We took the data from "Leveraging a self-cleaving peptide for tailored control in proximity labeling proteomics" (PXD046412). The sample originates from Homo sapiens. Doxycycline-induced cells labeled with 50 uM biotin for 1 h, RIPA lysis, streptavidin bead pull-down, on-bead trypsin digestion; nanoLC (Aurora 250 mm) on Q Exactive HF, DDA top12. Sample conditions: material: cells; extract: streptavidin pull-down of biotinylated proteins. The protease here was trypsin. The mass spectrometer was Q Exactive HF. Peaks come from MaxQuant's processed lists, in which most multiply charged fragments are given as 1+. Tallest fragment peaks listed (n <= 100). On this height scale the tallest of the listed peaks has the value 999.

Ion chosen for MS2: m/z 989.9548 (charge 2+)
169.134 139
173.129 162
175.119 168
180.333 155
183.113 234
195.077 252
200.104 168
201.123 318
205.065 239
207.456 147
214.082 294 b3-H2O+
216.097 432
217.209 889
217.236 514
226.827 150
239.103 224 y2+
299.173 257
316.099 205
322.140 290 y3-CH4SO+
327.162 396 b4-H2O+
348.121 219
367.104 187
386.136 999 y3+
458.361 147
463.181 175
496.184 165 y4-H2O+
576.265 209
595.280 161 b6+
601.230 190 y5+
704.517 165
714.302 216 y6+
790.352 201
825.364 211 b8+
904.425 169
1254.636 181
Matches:
1. SGSISYTELQQALSQM(ox)GY | fairly high
PTMs: oxidation on M16
Chemical formula: C84H131N21O32S
Monoisotopic mass: 1977.8990 Da
Error: -2.0 ppm
Cleavages seen: 6 of 17
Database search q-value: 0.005
Organism: Homo sapiens
Measured neutral mass: 1977.895 Da
Termini: one end was not made by the enzyme
Order taken from the database: S1-Y6, T7-E8, L9-A12, S14-Q15, G17-Y18